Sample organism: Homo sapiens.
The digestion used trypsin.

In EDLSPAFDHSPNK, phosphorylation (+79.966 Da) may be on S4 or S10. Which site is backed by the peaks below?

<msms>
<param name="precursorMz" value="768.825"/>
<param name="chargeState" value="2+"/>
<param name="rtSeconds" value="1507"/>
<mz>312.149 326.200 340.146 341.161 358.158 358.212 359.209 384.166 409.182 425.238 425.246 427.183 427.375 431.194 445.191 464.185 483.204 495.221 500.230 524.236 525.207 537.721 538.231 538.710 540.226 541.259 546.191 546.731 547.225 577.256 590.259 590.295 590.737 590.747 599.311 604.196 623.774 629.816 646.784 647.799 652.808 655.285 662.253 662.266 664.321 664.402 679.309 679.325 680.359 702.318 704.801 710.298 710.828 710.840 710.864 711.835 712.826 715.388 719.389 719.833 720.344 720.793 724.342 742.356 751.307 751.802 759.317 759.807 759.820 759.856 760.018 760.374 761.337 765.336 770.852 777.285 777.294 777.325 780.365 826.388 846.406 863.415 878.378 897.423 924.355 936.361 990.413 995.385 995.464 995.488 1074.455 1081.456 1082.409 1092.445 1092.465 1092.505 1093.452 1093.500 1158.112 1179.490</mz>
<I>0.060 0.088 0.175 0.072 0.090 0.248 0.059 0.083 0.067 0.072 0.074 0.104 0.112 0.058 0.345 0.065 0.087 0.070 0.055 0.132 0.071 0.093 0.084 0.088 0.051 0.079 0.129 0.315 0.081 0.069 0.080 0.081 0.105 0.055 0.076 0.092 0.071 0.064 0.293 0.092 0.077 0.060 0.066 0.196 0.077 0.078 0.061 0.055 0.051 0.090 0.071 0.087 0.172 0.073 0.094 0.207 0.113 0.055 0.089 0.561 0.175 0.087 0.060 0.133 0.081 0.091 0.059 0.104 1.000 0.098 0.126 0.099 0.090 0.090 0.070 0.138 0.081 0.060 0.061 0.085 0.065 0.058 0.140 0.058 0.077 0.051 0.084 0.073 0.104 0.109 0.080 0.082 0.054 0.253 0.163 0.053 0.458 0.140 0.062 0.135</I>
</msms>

The modification is placed on S10, which gives EDLSPAFDHS[+79.9663]PNK. The modification must be on S10, not on S4, to fit b4 at 445.191, y9^2 at 546.731 and y9 at 1092.445.

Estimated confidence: confident
Explained peaks:
358.212: y3
525.207: y4
662.266: y5
777.294: y6
924.355: y7
995.385: y8
1092.445: y9
546.731: y9^2
1179.490: y10
646.784: y11^2
358.158: b3
445.191: b4
679.309: y6-H3PO4
826.388: y7-H3PO4
897.423: y8-H3PO4
1074.455: y9-H2O
537.721: y9-H2O^2
541.259: y10-H3PO4^2
340.146: b3-H2O
427.183: b4-H2O
524.236: b5-H2O
1081.456: b10-H3PO4
719.833: parent-H3PO4^2
759.820: parent-H2O^2
431.194: int PAFD